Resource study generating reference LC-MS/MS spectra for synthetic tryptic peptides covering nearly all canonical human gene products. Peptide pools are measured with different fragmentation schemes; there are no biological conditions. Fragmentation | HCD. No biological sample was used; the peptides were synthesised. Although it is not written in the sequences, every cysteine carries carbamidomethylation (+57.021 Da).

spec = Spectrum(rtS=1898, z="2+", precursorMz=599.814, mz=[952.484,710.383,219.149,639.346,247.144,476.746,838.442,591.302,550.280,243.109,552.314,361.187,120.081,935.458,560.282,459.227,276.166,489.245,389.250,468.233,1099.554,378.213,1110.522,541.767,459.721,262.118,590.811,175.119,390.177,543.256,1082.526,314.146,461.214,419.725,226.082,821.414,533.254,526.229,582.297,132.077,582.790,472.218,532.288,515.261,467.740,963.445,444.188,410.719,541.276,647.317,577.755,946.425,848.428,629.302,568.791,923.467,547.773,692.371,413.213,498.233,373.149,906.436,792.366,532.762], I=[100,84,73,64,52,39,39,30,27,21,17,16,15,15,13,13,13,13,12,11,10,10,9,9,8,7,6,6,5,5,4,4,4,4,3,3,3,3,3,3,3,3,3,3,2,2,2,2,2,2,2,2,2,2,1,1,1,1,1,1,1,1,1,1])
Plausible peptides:
#1 VFNQASYLTR, 99%
Chemical formula: C54H83N15O16; Backbone bonds with an ion: 9 of 9
Assignments:
- 952.484: y8
- 710.383: y6
- 219.149: a2
- 639.346: y5
- 247.144: b2
- 476.746: y8++
- 838.442: y7
- 591.302: precursor-NH3++
- 550.280: y9++
- 243.109: int(NQ)
- 552.314: y4
- 361.187: b3
- 120.081: imm. F
- 935.458: y8-NH3
- 560.282: b5
- 276.166: y2
- 489.245: b4
- 389.250: y3
- 468.233: y8-NH3++
- 1099.554: y9
- 541.767: y9-NH3++
- 262.118: int(FN)
- 590.811: precursor-H2O++
- 175.119: y1
- 390.177: int(FNQ)
- 543.256: b5-NH3
- 1082.526: y9-NH3
- 314.146: int(NQA)
- 461.214: int(FNQA)
- 419.725: y7++
- 821.414: y7-NH3
- 472.218: b4-NH3
- 532.288: a5
- 467.740: y8-H2O++
- 410.719: y7-H2O++
- 541.276: y9-H2O++
- 647.317: b6
- 629.302: b6-H2O
- 923.467: b8
- 692.371: y6-H2O
- 906.436: b8-NH3
- 792.366: b7-H2O